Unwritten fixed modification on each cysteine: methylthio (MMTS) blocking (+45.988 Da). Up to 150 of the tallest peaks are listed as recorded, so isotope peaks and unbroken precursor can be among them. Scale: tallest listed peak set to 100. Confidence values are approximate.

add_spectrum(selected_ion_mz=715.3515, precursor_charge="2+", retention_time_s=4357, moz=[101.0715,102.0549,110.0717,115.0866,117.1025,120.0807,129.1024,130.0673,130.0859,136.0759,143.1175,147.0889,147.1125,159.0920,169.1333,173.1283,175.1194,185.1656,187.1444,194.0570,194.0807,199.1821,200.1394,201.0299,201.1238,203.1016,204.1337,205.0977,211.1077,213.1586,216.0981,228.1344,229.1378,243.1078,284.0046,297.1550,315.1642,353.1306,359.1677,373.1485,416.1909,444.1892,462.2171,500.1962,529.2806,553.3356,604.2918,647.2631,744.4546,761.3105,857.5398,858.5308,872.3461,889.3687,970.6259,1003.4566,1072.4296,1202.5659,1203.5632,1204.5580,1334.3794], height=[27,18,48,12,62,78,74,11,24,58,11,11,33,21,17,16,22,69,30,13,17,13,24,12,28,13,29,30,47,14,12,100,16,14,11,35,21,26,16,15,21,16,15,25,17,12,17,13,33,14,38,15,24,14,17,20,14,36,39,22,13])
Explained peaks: 101.0715 = imm Q | 120.0807 = imm F | 129.1024 = y(1)-18 | 130.0859 = y(1)-17 | 147.1125 = y(1) | 200.1394 = a(2) | 204.1337 = y(2) | 211.1077 = b(2)-17 | 228.1344 = b(2) | 229.1378 = b(2) M+1 | 297.1550 = b(3)-18 | 315.1642 = b(3) | 353.1306 = y(3) | 500.1962 = y(4) | 647.2631 = y(5) | 761.3105 = y(6) | 872.3461 = y(7)-17 | 889.3687 = y(7) | 1202.5659 = y(10) | 1203.5632 = y(10) M+1 | 1204.5580 = y(10) M+2
Top candidate: VQSLLQNFFCGK
Reliability: almost certain
Formula: C64H100N16O17S2 | Precursor error: -0.7 ppm | Backbone bonds with an ion: 9 of 11 | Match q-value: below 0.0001 | Order not fixed by the main ion series: V1-Q2

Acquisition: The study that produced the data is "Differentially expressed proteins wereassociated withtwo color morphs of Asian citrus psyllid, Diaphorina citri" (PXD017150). The origin of the sample is Diaphorina citri. Enzymatic digestion was performed using trypsin. The data come from Q Exactive.